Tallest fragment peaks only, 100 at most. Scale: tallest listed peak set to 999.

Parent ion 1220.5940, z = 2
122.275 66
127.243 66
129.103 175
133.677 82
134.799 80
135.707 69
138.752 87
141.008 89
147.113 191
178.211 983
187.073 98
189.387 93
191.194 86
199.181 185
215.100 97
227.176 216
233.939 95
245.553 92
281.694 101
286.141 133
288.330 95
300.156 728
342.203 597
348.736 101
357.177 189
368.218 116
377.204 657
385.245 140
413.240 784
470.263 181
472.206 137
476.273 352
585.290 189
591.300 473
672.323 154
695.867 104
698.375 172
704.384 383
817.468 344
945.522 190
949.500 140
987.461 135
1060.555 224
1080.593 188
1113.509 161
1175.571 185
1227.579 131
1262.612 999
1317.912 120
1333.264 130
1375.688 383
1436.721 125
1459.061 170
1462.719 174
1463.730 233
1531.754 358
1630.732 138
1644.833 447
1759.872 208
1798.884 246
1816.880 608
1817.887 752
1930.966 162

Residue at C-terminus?
Lysine (K).

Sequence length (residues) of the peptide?
22 amino acid residues.

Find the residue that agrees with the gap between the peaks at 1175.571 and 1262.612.
The distance between the peaks is 87.041, which fits the residue mass of serine (S), 87.032.

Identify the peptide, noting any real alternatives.
ILDALGDLS[Phospho]SISDDQLLDVTEK, probability 85%; else ILDALGDLSS[Phospho]ISDDQLLDVTEK, probability 15%
These differ only in where the modification sits.

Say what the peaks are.
y1-H2O = 129.103, y1 = 147.113, int(DA) = 187.073, a2 = 199.181, int(DV) = 215.100, b2 = 227.176, int(LGD) = 286.141, int(LDA) = 300.156, b3 = 342.203, int(DQL) = 357.177, y3 = 377.204, a4 = 385.245, b4 = 413.240, int(DQLL) = 470.263, int(DDQL) = 472.206, y4 = 476.273, y5 = 591.300, b7 = 698.375, y6 = 704.384, y7 = 817.468, y8 = 945.522, y9 = 1060.555, b11-H3PO4 = 1080.593, y10 = 1175.571, y11 = 1262.612, y12 = 1375.688, y13 = 1462.719, y13 M+1 = 1463.730, y14-H3PO4 = 1531.754, y15-H3PO4 = 1644.833, y16-H3PO4 = 1759.872, y17-H3PO4 = 1816.880, y17-H3PO4 M+1 = 1817.887

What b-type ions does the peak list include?
b2, b3, b4 and b7.

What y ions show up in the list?
y1, y3, y4, y5, y6, y7, y8, y9, y10, y11, y12 and y13.